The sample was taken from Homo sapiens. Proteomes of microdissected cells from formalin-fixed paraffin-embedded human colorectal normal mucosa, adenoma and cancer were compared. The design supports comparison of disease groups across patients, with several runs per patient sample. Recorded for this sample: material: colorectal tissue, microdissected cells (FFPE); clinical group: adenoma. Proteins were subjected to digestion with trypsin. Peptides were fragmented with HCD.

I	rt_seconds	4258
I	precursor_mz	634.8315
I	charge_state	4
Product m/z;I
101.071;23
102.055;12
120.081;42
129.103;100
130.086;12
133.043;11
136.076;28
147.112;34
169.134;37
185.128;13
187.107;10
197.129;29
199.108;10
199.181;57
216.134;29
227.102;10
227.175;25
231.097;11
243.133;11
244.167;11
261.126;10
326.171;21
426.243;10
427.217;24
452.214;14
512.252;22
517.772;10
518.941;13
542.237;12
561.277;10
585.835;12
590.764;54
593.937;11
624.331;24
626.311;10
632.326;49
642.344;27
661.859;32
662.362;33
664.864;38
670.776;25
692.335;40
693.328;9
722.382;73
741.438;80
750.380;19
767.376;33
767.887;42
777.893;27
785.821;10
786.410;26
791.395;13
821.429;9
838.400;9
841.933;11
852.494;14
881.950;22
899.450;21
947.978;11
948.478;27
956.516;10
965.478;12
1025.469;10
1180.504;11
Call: SKPVETPPEQN[Deamidated]GTLTSQPNNRLK
Confidence: probable
Next best: -
Precursor error: +1.6 ppm
From protein: Synaptosomal-associated protein 29 (SNAP29, O95721)
Location: 125-147
Organism: Homo sapiens
Residues whose order the peaks leave open: S1-K2, P3-T6, P8-E9, G12-T13, L14-T15, S16-Q17, P18-L22
Fragment matches: {"y1-H2O": 129.103, "y6": 741.438, "y13(2+)": 722.382, "y17(3+)": 632.326, "y12(2+)": 664.864, "y1": 147.112, "b2": 216.134, "b6": 642.344, "y14-NH3(2+)": 777.893, "b9-NH3": 948.478, "y14(2+)": 786.410, "int. PVET": 427.217, "b6-H2O": 624.331, "immonium Q": 101.071, "y16(2+)": 899.450, "int. PVE": 326.171, "int. PPEQ": 452.214, "y1-NH3": 130.086, "immonium E": 102.055, "b9": 965.478, "y10(2+)": 585.835, "y17(2+)": 947.978, "y15-H2O(2+)": 841.933, "y8": 956.516, "b2-NH3": 199.108}